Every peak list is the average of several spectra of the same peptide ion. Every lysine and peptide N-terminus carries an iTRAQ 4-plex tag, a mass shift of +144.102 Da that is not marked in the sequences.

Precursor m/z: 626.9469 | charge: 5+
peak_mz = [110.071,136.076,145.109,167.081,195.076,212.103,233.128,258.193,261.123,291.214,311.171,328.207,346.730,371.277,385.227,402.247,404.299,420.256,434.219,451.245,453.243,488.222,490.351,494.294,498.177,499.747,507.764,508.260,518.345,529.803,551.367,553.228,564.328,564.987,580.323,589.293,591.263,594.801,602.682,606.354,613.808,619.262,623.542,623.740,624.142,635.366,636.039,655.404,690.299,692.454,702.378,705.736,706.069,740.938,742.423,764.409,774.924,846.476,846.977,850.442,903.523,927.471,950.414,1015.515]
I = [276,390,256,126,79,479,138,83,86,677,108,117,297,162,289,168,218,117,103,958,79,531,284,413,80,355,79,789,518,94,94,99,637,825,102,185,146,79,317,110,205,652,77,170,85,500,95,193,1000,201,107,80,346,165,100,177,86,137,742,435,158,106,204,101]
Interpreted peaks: 291.214 [y1 +K], 420.256 [y2 +E], 692.454 [y3 +K], 346.730 [y3 2+], 740.938 [y9 2+], 494.294 [y9 3+], 846.977 [y11 2+ +PD], 564.987 [y11 3+], 903.523 [y12 2+ +I], 602.682 [y12 3+], 706.069 [y15 3+ +PNV], 258.193 [b1 +I], 371.277 [b2 +L], 518.345 [b3 +F], 655.404 [b4 +H], 328.207 [b4 2+], 385.227 [b5 2+ +N], 1015.515 [b7 +MD], 508.260 [b7 2+], 613.808 [b9 2+ +PN], 402.247 [y2-H2O], 499.747 [b7-NH3 2+], 490.351 [a3], 623.542 [parent-NH3 5+], 212.103 [internal PN], 311.171 [internal PNV], 498.177 [internal HNMD], 110.071 [immonium H], 145.109 [whole tag], 623.740 [parent-NH3 5+ iso1]
Candidate: ILFHNMDPNVIPDKNLSSDKEK
Estimated confidence: 99%
Modified residues: only the fixed ones
Elemental formula: C128[13C]12H228N34[15N]4O40S

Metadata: The sample originates from Plasmodium falciparum. Fragmentation technique: HCD.